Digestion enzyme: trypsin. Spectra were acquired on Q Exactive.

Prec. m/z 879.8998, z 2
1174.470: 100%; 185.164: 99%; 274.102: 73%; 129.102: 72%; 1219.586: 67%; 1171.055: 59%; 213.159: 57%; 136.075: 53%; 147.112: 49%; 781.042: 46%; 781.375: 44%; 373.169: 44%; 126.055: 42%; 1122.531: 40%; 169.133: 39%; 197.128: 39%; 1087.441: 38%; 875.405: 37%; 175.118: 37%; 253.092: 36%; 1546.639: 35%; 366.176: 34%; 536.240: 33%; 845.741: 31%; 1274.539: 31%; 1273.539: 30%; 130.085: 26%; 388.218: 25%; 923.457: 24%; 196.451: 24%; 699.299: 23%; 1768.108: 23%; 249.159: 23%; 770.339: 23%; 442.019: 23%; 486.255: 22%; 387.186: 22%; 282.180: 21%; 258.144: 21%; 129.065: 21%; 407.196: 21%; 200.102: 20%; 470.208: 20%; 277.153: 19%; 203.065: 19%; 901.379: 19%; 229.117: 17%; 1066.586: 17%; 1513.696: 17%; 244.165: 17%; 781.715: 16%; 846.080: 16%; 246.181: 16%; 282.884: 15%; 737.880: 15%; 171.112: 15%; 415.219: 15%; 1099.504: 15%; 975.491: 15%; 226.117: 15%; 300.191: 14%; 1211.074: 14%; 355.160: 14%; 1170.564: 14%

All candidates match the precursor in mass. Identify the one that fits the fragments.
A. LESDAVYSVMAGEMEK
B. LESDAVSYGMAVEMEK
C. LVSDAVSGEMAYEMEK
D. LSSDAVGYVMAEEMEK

Candidate C.

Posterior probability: 99%
Marked peaks: y1-18 (129.102); y1-17 (130.085); imm(Y) (136.075); y1 (147.112); a2 (185.164); b2 (213.159); y2-18 (258.144); internal SDA (274.102); b3-18 (282.180); b3 (300.191); internal VSDA (373.169); y3 (407.196); b4 (415.219); b5 (486.255); y4 (536.240); y5 (699.299); y6 (770.339); y7 (901.379); y9 (1087.441); y10 (1174.470); y11 (1273.539); y11+i (1274.539); y14 (1546.639)